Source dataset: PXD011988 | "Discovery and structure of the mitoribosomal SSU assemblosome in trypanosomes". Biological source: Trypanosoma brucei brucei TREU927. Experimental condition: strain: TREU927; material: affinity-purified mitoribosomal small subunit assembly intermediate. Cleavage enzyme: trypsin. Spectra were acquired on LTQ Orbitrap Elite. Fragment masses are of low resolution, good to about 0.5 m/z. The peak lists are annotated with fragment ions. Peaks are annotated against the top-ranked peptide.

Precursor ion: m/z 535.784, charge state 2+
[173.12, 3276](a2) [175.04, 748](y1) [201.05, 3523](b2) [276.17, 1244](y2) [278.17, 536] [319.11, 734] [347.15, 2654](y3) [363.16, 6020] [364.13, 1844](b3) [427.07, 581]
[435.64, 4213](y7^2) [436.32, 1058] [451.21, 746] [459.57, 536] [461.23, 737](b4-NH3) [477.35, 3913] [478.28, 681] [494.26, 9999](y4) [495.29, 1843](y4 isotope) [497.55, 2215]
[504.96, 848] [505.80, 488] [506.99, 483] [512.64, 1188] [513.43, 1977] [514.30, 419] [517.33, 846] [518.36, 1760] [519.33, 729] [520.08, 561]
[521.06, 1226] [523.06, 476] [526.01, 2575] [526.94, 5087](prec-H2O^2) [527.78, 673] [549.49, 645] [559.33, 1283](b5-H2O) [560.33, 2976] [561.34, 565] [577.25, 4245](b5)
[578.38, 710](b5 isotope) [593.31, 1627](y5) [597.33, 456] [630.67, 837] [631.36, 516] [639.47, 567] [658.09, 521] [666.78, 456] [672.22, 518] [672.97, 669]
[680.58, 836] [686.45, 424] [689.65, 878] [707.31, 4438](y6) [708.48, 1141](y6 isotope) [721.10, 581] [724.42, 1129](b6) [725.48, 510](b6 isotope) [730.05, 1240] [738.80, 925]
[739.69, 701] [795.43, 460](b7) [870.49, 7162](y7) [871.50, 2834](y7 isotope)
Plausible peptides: {"SLYNVFATR": "99%"}
Formula: C49H75N13O14; Backbone bonds with an ion: 7 of 8; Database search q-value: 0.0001; Protein: RNA-editing substrate-binding complex 6 protein domain-containing protein (Tb11.02.5390, Q384R6); Organism: Trypanosoma brucei; Order not fixed by the main ion series: S1-L2